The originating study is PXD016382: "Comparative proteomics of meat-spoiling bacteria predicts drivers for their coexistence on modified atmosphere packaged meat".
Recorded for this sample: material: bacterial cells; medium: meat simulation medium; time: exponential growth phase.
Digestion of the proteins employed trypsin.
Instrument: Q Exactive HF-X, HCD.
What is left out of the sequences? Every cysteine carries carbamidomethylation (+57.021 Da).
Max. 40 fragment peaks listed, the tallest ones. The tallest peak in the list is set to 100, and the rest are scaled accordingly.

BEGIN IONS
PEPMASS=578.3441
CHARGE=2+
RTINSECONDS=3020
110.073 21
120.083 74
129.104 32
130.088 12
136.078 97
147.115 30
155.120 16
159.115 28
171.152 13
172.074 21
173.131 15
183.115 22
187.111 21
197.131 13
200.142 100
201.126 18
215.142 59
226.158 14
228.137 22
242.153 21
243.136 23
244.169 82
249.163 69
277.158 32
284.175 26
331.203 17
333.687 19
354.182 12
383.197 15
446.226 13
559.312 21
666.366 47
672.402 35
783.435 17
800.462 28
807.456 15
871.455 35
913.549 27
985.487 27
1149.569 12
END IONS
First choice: EIIQLIDSPK, firm
Precursor error: +16.4 ppm; Matched intensity: 34%; Cleavages seen: 8 of 9; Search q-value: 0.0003; From protein: Putative exopolyphosphatase, Ppx (BTBSAS_90033, A0A1D2K261); Location: 274-283
Assignments: 147.115 y1+ +K, 244.169 y2+ +P, 331.203 y3+ +S, 446.226 y4+ +D, 559.312 y5+ +I, 672.402 y6+ +L, 800.462 y7+ +Q, 913.549 y8+ +I, 243.136 b2+ +EI, 129.104 y1-H2O+, 130.088 y1-NH3+, 226.158 y2-H2O+, 783.435 y7-NH3+, 215.142 a2+